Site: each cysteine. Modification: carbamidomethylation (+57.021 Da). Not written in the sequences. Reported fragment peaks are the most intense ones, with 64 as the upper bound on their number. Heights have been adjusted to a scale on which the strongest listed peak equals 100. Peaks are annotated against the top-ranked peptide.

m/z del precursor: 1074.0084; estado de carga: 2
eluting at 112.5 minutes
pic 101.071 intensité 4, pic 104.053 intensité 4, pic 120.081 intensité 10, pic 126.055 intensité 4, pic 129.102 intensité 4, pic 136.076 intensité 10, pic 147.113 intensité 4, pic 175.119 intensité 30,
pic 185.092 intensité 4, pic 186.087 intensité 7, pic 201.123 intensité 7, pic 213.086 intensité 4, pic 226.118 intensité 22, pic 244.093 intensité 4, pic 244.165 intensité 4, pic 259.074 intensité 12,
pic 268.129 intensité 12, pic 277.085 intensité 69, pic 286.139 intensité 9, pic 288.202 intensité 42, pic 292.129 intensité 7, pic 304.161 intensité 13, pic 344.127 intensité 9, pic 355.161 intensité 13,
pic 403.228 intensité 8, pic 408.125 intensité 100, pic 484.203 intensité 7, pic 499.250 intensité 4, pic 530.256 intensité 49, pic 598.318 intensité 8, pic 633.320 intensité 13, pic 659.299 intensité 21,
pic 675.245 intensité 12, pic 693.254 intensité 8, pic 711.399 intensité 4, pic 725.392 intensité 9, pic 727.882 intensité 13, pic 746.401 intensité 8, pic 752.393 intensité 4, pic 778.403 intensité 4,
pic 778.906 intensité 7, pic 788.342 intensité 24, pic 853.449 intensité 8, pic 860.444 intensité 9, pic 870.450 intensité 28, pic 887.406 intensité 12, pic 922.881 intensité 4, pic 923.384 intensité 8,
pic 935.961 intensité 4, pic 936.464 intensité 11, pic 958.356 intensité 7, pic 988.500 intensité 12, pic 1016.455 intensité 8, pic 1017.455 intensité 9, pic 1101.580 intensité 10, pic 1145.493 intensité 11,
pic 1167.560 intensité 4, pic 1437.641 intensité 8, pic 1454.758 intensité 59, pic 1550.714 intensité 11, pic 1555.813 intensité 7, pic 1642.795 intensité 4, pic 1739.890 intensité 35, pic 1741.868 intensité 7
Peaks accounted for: y1 +R (175.119), y2 +I (288.202), y3 +D (403.228), y5 +TE (633.320), y6 +L (746.401), y7 +N (860.444), y8 +Q (988.500), y9 +L (1101.580), y12 +PQQ (1454.758), y12++ (727.882), y13 +T (1555.813), y13++ (778.403), y15 +PS (1739.890), y15++ (870.450), y16++ +M (935.961), b2 +M(+15.99)E (277.085), b3 +M (408.125), b6 +PST (693.254), b2-CH4SO (213.086), b2-H2O (259.074), b3-CH4SO (344.127), b6-H2O (675.245), int(PS) (185.092), int(PQ) (226.118), int(PST-H2O) (268.129), int(PST) (286.139), immonium Q (101.071), immonium M (104.053), y13++ 13C (778.906)
First choice: M(+15.99)EMPSTPQQLQNLTEDIR - 99%
Chemical formula: C88H147N25O33S2
Monoisotopic mass: 2146.0035 Da
Error: -0.6 ppm
Explained intensity: 63%
Organism: Homo sapiens
Order not shown by the fragments: M1-E2, P4-S5, P7-Q9, T14-E15

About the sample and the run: Organism: Homo sapiens. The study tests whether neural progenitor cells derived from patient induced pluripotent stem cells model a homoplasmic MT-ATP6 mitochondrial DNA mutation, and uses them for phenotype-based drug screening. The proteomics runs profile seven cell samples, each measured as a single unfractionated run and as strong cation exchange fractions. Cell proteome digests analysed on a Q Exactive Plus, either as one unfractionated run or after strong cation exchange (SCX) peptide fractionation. Sample details: method: strong cation exchange fractionation; extract: strong cation exchange peptide fraction; fraction: SCX fraction 3. The proteins were cleaved with trypsin. Fragmentation used: HCD.